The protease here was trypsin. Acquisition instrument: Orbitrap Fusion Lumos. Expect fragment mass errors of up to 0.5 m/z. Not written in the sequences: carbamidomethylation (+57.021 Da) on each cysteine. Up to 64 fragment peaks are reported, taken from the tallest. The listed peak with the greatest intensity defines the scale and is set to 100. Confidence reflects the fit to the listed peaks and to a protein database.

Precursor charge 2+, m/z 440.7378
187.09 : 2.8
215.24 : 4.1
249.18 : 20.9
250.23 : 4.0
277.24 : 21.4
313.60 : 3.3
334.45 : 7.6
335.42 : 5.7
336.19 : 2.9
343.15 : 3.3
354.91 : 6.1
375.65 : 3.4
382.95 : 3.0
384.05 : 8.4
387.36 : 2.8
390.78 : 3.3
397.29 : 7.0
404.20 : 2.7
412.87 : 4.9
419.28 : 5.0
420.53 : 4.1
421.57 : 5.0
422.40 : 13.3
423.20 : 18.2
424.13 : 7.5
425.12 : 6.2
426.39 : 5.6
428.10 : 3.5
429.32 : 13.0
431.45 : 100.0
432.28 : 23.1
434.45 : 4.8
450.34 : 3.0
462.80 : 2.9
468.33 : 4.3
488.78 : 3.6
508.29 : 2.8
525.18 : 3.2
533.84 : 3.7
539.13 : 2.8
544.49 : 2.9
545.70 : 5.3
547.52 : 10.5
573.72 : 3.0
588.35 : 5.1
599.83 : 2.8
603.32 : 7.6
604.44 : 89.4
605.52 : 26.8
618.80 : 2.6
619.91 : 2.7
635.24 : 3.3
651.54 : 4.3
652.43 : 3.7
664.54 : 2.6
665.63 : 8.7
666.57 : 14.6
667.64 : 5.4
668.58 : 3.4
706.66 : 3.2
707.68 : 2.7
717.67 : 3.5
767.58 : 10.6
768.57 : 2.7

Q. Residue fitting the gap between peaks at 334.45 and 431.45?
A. A gap of 97.00 fits proline (P), residue mass 97.05.

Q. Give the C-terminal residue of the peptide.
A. R, arginine.

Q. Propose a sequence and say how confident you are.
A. LYGPFQR, fairly confident, 90%

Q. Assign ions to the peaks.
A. 431.45: b4 | 604.44: y5 | 605.52: y5 13C | 432.28: b4 13C | 277.24: b2 | 249.18: a2 | 767.58: y6 | 547.52: y4 | 334.45: b3 | 706.66: b6 | 450.34: y3 | 768.57: y6 13C

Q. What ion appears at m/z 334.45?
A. Ion: b3. m/z: 334.45. Corresponds to the first 3 residues (LYG), charge 1+.

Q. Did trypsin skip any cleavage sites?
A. It has none.